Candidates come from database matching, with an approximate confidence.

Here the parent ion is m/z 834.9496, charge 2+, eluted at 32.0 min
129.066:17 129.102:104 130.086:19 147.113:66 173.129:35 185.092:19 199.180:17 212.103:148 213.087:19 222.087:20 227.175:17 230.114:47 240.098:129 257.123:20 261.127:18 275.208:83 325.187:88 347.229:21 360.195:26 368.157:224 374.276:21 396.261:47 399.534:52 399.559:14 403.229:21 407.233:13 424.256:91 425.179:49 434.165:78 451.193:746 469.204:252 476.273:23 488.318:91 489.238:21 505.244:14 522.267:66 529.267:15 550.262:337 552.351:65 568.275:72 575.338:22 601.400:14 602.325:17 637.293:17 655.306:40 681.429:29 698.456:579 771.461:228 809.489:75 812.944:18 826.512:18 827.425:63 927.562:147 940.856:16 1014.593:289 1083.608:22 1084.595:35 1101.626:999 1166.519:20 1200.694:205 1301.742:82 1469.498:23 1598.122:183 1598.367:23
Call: (pyro)-QQQTVSSTQPLNVKK
Certainty: 0.99
Precursor error: +0.2 ppm
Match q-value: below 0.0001
From protein: Dolichyl-diphosphooligosaccharide--protein glycosyltransferase subunit 2 (G4LWX4)
Protein positions: 707-721
Protein's organism: Schistosoma mansoni
Stretches of unproven order: Q1-Q2
Fragment matches:
* 147.11 = y1
* 275.21 = y2
* 374.28 = y3
* 488.32 = y4
* 601.40 = y5
* 698.46 = y6
* 826.51 = y7
* 927.56 = y8
* 1014.59 = y9
* 1101.63 = y10
* 1200.69 = y11
* 1301.74 = y12
* 240.10 = b2
* 368.16 = b3
* 469.20 = b4
* 568.28 = b5
* 655.31 = b6
* 129.10 = y1-H2O
* 130.09 = y1-NH3
* 681.43 = y6-NH3
* 809.49 = y7-NH3
* 1083.61 = y10-H2O
* 1084.60 = y10-NH3
* 222.09 = b2-H2O
* 451.19 = b4-H2O
* 550.26 = b5-H2O
* 637.29 = b6-H2O
* 212.10 = a2
* 230.11 = int QT
* 257.12 = int QQ
* 325.19 = int PLN
* 424.26 = int PLNV
* 552.35 = int PLNVK

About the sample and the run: The sample was sourced from Schistosoma mansoni. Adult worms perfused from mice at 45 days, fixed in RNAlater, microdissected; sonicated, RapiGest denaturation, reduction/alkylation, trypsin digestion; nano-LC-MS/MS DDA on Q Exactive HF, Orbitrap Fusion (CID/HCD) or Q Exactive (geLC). Sample conditions: material: esophageal fragment; time: adult, 45 days after mouse infection. Digested with trypsin.